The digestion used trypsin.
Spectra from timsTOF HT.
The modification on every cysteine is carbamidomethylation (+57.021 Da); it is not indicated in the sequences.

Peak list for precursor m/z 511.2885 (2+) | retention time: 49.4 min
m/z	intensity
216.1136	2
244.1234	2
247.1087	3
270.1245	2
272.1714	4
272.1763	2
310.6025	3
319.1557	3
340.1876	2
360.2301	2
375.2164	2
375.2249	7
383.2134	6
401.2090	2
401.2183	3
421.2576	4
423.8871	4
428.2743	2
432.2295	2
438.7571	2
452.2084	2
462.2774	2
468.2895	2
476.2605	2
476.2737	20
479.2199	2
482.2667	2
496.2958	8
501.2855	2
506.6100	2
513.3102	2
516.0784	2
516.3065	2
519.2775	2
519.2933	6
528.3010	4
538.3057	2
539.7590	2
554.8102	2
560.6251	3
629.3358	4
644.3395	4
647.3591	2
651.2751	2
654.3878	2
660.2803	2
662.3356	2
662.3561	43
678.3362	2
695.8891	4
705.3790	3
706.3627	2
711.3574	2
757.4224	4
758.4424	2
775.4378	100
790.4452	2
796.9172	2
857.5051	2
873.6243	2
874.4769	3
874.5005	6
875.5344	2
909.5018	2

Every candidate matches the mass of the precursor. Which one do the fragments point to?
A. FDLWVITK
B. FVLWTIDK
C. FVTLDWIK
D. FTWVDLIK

Candidate B: FVLWTIDK.

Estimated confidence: confident
Fragment ions: {"775.44": "y6", "662.36": "y5", "476.27": "y4", "375.22": "y3", "874.50": "y7", "644.34": "y5-H2O", "528.30": "b4-H2O", "757.42": "y6-H2O", "401.22": "int. LWT", "360.23": "b3", "647.36": "b5"}